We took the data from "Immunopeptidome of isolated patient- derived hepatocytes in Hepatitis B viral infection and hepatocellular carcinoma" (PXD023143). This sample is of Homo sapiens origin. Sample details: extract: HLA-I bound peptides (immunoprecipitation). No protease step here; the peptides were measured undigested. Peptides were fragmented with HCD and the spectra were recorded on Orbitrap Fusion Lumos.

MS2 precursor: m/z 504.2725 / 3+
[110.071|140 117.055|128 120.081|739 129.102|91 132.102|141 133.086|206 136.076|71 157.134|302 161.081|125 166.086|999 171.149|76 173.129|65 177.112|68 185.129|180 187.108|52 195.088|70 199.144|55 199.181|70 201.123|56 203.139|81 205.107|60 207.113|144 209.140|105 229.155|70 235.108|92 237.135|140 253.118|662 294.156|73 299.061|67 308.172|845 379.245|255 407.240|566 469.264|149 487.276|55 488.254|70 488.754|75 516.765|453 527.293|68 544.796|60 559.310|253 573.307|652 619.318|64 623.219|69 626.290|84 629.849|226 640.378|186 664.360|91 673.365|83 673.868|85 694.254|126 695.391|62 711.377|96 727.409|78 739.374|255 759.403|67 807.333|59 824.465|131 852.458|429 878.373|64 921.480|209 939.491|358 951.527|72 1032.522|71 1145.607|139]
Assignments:
Imm-H: 110.071
Imm-F: 120.081
y1: 166.086
internal IS-CO: 173.129
internal GH: 195.088
internal IS: 201.123
internal HV-CO: 209.140
y2-H2O: 235.108
internal HV: 237.135
y2: 253.118
internal GHV: 294.156
b3: 308.172
a4: 379.245
b4: 407.240
b9 2+: 516.765
internal QREI: 527.293
b10 2+: 573.307
b6: 619.318
internal PDQRE: 626.290
b11 2+: 629.849
b12-H2O 2+: 664.360
b12 2+: 673.365
b12 2+ iso1: 673.868
internal PDQREI: 739.374
b9: 1032.522
b10: 1145.607
Possible identities:
- IGHVPDQREIISF | 0.99
Mods: none
Precursor mass error: +1.1 ppm
Explained intensity: 60%
Cleavages seen: 7 of 12
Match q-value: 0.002
Source protein: Phosphoenolpyruvate carboxykinase [GTP], mitochondrial (PCK2, Q16822)
Location: 237-249
Protein's organism: Homo sapiens